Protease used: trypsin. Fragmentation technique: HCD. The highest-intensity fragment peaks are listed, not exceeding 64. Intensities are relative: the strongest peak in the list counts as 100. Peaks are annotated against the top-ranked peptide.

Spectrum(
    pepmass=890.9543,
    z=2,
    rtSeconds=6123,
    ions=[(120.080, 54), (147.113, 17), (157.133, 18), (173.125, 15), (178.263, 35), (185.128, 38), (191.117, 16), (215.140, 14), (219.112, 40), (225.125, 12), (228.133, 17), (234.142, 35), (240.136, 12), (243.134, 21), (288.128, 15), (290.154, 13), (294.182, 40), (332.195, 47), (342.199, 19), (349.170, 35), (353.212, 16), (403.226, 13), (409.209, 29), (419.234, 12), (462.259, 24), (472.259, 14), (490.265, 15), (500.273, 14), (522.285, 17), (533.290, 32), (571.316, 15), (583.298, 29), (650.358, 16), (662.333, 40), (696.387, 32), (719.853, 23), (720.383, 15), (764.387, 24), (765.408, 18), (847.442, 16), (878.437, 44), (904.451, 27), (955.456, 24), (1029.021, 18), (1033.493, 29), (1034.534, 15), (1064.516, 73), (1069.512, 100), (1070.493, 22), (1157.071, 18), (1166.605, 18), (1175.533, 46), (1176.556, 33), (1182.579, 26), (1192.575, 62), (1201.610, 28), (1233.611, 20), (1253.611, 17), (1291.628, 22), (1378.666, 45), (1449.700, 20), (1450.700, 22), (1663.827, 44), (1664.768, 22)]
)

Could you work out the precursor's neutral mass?
The calculation (m/z − 1.00728) × 2 returns 1779.894 Da.

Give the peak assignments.
147.113 = y1 +K; 294.182 = y2 +F; 409.209 = y3 +D; 522.285 = y4 +L; 650.358 = y5 +Q; 764.387 = y6 +N; 878.437 = y7 +N; 1064.516 = y8 +W; 1192.575 = y9 +Q; 1291.628 = y10 +V; 1378.666 = y11 +S; 1449.700 = y12 +A; 185.128 = b2 +LA; 332.195 = b3 +F; 403.226 = b4 +A; 490.265 = b5 +S; 1175.533 = y9-NH3; 472.259 = b5-H2O; 571.316 = b6-H2O; 157.133 = a2; 120.080 = Imm-F; 1450.700 = y12 iso1

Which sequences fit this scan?
1. LAFASVQWNNQLDFK - near certain